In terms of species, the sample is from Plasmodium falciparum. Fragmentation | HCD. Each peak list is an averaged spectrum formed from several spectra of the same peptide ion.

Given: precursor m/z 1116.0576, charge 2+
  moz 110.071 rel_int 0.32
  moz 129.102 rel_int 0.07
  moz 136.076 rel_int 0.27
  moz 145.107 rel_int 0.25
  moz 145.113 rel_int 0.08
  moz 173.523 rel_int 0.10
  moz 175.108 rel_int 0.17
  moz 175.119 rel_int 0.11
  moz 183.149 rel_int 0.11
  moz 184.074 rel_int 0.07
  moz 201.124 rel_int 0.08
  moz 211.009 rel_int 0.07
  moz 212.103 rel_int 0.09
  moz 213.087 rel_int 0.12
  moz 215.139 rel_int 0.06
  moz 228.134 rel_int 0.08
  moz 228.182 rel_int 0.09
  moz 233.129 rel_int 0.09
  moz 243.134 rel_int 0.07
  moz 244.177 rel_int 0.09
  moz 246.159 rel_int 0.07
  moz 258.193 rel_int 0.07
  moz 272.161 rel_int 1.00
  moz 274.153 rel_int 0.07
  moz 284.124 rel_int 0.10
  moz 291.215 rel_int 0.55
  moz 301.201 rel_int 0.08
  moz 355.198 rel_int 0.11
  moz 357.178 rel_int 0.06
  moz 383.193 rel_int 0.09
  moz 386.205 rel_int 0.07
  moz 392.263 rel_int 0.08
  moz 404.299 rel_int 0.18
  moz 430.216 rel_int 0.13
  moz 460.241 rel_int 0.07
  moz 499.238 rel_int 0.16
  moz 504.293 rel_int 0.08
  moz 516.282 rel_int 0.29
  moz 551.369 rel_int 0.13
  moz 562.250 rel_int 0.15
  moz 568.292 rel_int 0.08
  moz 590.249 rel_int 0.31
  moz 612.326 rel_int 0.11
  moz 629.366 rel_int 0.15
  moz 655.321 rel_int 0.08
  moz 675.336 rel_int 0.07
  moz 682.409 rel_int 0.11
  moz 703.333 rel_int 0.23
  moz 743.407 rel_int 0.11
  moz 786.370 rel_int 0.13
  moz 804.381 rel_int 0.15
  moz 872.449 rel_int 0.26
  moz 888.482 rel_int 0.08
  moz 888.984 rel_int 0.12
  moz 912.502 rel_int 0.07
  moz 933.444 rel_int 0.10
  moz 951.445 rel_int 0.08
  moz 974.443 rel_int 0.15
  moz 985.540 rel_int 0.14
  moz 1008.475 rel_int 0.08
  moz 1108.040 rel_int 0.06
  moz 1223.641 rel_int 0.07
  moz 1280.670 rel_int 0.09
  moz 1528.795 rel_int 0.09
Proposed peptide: (+144.10)-GNNC(+57.02)ITFGPDVTEMFLK(+144.10)
P(correct): 99%
Alternatives: n/a
PTMs: an iTRAQ 4-plex tag on the N-terminus, carbamidomethylation on C4 and an iTRAQ 4-plex tag on K17
Chemical formula: C93[13C]6H155N23[15N]2O29S2
Matched intensity: 35%
Marked peaks: 291.215 is y1 +K(+144.10); 404.299 is y2 +L; 551.369 is y3 +F; 682.409 is y4 +M; 912.502 is y6 +TE; 1223.641 is y9 +PDV; 612.326 is y9^2; 1280.670 is y10 +G; 1528.795 is y12 +TF; 430.216 is b3 +(+144.10)-GNN; 590.249 is b4 +C(+57.02); 703.333 is b5 +I; 804.381 is b6 +T; 951.445 is b7 +F; 1008.475 is b8 +G; 786.370 is b6-H2O; 933.444 is b7-H2O; 562.250 is a4; 675.336 is a5; 145.107 is whole tag